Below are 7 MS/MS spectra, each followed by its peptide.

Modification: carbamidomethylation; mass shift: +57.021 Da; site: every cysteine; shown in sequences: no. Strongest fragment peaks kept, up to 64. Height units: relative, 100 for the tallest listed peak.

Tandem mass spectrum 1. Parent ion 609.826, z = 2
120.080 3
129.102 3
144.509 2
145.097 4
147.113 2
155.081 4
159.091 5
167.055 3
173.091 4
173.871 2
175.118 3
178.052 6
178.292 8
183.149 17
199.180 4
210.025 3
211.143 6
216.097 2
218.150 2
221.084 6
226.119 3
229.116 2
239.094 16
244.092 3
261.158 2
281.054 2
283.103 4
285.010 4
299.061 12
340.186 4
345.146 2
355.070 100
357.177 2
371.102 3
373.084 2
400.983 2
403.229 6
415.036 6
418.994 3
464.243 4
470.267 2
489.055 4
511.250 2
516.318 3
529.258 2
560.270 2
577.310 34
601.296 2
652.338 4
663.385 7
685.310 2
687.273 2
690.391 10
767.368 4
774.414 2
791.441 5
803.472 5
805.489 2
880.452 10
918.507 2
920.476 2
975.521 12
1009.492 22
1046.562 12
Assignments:
y1 +K: 147.11
y2 +A: 218.15
y6: 690.39
y7 +L: 803.47
y8 +D: 918.51
b5: 529.26
y1-H2O: 129.10
b5-H2O: 511.25
Peptide call: SVNDLTSQRAK
Certainty: 0.90

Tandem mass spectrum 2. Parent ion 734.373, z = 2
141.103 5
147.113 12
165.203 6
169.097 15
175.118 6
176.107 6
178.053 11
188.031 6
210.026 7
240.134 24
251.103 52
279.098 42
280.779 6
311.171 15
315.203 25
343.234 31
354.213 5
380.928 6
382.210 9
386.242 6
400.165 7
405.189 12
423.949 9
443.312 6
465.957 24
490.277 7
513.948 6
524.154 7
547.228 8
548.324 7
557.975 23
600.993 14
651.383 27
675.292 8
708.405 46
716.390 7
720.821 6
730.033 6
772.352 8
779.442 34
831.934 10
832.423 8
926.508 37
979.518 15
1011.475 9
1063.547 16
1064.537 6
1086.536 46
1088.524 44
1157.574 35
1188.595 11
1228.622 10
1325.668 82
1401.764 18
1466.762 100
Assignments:
y1 +K: 147.11
y3 +PA: 315.20
y4 +A: 386.24
y7 +PPA: 651.38
y8 +G: 708.41
y9 +A: 779.44
y10 +F: 926.51
y11 +C: 1086.54
y12 +A: 1157.57
y13 +A: 1228.62
y14 +P: 1325.67
b3 +AAP: 240.13
b4 +A: 311.17
b5 +A: 382.21
b11: 1011.48
a5: 354.21
int AP-CO: 141.10
int AP: 169.10
int PAAC: 400.17
Peptide call: AAPAACFAGPPAAPAK
Certainty: 0.99

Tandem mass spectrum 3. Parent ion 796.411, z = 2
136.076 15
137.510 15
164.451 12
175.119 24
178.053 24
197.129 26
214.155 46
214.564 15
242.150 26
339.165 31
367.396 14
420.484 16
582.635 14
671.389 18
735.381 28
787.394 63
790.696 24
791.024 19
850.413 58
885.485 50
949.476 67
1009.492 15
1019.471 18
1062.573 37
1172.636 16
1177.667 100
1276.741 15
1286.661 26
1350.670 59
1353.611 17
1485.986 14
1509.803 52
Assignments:
y1 +R: 175.12
y6: 735.38
y7 +D: 850.41
y8 +V: 949.48
y9 +L: 1062.57
y12 +NSS: 1350.67
b2 +QI: 242.15
y6-CH4SO: 671.39
y8-CH4SO: 885.49
y11-CH4SO: 1172.64
b3-NH3: 339.17
a2: 214.16
precursor-H2O^2: 787.39
Peptide call: QINSSLVDSNM[Oxidation]LVR
Certainty: 0.90

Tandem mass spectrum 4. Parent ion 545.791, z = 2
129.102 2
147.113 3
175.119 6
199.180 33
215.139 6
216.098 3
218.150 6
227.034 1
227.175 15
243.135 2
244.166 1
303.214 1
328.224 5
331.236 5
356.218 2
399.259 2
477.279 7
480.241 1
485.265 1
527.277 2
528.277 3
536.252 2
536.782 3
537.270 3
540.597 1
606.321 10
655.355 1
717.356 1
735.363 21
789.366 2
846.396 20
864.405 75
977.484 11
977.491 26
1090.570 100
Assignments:
y1 +R: 175.12
y2 +K: 303.21
y4 +SS: 477.28
y5 +E: 606.32
y6 +E: 735.36
y7 +E: 864.41
y8 +L: 977.49
b2 +LL: 227.18
b3 +E: 356.22
b4 +E: 485.27
y6-H2O: 717.36
y7-H2O: 846.40
y8-H2O^2: 480.24
a2: 199.18
a3: 328.22
precursor-H2O^2: 536.78
precursor: 1090.57
int LE-CO: 215.14
int LE: 243.14
Peptide call: LLEEESSKR
Certainty: 0.99

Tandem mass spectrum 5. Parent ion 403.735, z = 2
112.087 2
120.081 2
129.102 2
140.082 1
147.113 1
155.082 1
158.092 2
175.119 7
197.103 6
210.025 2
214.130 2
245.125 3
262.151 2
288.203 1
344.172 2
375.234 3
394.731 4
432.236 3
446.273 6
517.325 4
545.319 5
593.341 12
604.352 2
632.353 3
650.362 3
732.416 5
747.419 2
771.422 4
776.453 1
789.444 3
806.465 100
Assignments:
y1 +R: 175.12
y2 +S: 262.15
y3 +I: 375.23
y4 +A: 446.27
y5 +F: 593.34
b2 +GR: 214.13
b4 +FA: 432.24
b5 +I: 545.32
b6 +S: 632.35
y1-NH3: 158.09
y2-NH3: 245.13
y6-NH3: 732.42
b2-NH3: 197.10
b3-NH3: 344.17
a5: 517.33
precursor-H2O^2: 394.73
precursor: 806.47
Imm-R-NH3: 112.09
Imm-F: 120.08
Peptide call: GRFAISR
Certainty: 0.99

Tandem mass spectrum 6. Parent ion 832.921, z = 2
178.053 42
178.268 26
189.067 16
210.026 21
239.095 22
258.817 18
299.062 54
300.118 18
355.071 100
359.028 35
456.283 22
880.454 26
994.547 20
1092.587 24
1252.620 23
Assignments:
y8: 880.45
y10 +VL: 1092.59
y11 +C: 1252.62
b3 +SDP: 300.12
Peptide call: SDPICVLYTQAVGNK
Certainty: 0.90

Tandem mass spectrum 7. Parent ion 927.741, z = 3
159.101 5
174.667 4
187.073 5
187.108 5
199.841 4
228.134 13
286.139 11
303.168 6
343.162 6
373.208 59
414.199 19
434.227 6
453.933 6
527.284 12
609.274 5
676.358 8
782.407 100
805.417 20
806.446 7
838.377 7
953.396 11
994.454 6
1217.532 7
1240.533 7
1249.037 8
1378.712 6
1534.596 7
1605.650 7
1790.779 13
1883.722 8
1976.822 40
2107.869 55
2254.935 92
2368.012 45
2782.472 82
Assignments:
y3 +PEK: 373.21
y3^2: 187.11
y11: 1217.53
y11^2: 609.27
y15^2: 838.38
y16 +D: 1790.78
y17^2 +D: 953.40
y18 +A: 1976.82
y19 +M: 2107.87
y20 +F: 2254.94
y21 +L: 2368.01
b2 +AD: 187.07
b3 +V: 286.14
b4 +Q: 414.20
b5 +L: 527.28
int VQ: 228.13
int DVQ: 343.16
Peptide call: ADVQLFMADDAYSHHSGVDYADPEK
Certainty: 0.90

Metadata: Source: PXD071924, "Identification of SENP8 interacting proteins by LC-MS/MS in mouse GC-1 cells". Species of origin: Mus musculus. The proteins underwent trypsin digestion. Instrument for these spectra: Orbitrap Fusion Lumos. The peak lists were processed by MaxQuant, which moves fragments of known charge to their 1+ m/z.